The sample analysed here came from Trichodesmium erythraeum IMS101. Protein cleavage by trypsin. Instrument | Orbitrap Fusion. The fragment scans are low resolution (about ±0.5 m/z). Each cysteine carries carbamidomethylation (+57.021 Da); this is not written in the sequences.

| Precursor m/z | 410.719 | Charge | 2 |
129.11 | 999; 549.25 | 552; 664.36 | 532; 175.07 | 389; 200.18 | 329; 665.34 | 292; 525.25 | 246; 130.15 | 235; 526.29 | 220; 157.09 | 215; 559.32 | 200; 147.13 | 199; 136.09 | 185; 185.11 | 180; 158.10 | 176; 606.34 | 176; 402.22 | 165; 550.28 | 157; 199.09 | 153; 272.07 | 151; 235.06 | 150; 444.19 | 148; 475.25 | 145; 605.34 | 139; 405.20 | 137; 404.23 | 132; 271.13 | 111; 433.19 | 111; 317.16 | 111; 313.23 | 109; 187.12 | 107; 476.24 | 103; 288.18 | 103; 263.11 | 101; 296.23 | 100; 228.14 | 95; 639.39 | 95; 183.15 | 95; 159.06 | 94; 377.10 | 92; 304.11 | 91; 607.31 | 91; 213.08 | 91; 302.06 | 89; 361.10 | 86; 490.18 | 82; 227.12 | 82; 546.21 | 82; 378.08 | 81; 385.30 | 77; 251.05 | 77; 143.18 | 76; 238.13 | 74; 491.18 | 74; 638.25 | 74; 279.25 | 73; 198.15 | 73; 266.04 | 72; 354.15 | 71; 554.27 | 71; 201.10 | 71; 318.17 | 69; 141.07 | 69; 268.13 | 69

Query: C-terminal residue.
Residue: arginine (R).

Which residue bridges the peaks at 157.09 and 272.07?
The two peaks differ by 114.98; this matches aspartate (D), residue mass 115.03.

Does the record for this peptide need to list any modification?
The answer is no.

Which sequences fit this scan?
GVDFNIR (99%)

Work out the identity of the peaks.
175.07 → y1+
288.18 → y2+
402.22 → y3+
549.25 → y4+
664.36 → y5+
157.09 → b2+
272.07 → b3+
271.13 → y2-NH3+
385.30 → y3-NH3+
129.11 → a2+
550.28 → y4+ M+1
665.34 → y5+ M+1